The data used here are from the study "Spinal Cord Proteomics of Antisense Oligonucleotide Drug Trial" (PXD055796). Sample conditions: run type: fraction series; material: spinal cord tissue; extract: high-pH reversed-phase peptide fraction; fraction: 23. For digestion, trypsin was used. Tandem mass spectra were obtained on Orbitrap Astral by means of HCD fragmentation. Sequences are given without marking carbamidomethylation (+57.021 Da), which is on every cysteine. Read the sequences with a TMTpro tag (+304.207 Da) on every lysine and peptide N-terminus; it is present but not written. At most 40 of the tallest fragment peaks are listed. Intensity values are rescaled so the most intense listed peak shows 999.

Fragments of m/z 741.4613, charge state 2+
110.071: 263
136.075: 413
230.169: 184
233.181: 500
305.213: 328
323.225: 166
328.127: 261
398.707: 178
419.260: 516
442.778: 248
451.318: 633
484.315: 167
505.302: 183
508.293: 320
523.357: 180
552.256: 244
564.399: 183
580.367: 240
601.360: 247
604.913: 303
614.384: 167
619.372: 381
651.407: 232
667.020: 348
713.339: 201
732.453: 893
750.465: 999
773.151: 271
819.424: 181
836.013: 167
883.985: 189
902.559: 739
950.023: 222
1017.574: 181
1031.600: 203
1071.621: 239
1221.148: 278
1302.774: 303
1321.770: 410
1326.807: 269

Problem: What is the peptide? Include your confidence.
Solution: NSLLGLEK 95%

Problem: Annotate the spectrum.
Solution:
305.213	tag ion
419.260	b1
451.318	y1
601.360	b3-H2O
619.372	b3
732.453	b4
750.465	y4
902.559	b6
1031.600	b7

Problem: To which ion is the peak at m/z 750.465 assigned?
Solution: Ion y4 is the peak at m/z 750.465: the last 4 residues (GLEK), charge 1+.

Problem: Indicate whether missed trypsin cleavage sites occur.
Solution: No missed cleavages.

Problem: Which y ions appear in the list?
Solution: y1 and y4.

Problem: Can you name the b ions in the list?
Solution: b1, b3, b4, b6 and b7.